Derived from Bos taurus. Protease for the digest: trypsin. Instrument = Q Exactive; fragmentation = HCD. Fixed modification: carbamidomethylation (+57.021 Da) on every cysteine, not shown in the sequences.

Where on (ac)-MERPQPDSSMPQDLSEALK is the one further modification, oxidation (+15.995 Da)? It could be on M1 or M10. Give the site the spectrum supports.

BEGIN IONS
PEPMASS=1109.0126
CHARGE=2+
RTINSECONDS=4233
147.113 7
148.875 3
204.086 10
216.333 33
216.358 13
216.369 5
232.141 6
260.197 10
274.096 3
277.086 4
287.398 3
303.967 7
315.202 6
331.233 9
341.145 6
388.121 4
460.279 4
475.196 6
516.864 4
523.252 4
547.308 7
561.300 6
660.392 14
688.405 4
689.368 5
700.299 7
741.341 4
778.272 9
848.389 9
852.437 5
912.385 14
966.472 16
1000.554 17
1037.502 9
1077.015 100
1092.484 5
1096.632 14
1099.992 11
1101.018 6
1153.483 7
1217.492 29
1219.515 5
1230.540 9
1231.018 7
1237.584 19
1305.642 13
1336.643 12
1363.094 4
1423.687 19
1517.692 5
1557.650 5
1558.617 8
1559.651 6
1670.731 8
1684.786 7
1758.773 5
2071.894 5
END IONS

M1 is the modified position, so the peptide reads (ac)-M(ox)ERPQPDSSMPQDLSEALK. Checked against b5 at 700.299, b7 at 912.385 and y12 at 1305.642: M1 fits, no fit for M10.

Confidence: very high, 99%
Assignments: y1 (147.11), y2 (260.20), y3 (331.23), internal QPD (341.15), y4 (460.28), b3 (475.20), y5 (547.31), y6 (660.39), b5 (700.30), b7-64 (848.39), b7 (912.39), precursor-64^2 (1077.02), b10 (1217.49), y12 (1305.64)
Another precursor seems to contribute: EM(ox)EENFSVEAANYQDTIGR, 2+, precursor 1109.98. Ions: y2 (232.14), b2 (277.09), y5 (561.30), y9 (1037.50), y11 (1237.58), y12 (1336.64), y13 (1423.69), y15 (1684.79)